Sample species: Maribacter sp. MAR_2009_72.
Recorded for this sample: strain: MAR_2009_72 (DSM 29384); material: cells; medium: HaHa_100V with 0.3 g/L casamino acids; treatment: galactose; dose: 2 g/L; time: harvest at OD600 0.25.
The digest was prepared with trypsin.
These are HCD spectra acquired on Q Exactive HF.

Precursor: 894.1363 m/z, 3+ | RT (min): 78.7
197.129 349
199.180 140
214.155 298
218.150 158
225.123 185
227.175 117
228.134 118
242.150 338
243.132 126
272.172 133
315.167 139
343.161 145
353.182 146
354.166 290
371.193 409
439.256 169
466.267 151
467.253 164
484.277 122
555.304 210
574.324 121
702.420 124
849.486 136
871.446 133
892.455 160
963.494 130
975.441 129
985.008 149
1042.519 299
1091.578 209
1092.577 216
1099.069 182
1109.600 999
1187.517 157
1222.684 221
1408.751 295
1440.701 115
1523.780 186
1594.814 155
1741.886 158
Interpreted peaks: 199.180 -> int IL-CO, 214.155 -> a2, 218.150 -> y2, 225.123 -> b2-NH3, 227.175 -> int IL, 228.134 -> int GGI, 242.150 -> b2, 243.132 -> int LE, 343.161 -> int LN[Deamidated]GG, 353.182 -> b3-H2O, 354.166 -> b3-NH3, 371.193 -> b3, 466.267 -> b4-H2O, 467.253 -> b4-NH3, 484.277 -> b4, 555.304 -> y9++, 574.324 -> y5, 702.420 -> y6, 849.486 -> y7, 871.446 -> y15++, 985.008 -> y18++, 1042.519 -> y19++, 1092.577 -> y9-NH3, 1099.069 -> y20++, 1109.600 -> y9, 1222.684 -> y10, 1408.751 -> y12, 1440.701 -> b14-H2O, 1523.780 -> y13, 1594.814 -> y14, 1741.886 -> y15
Plausible peptides:
1. QLEILN[Deamidated]GGIFADGELPYFKDQIAK (0.98)
Calculated monoisotopic mass: 2679.3796 Da; Error: +2.8 ppm; Intensity explained: 81%; Bond coverage: 15 of 23; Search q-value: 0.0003; Residues whose order the peaks leave open: Q1-L2, G7-I9, G13-E14, P16-Y17, D20-I22, A23-K24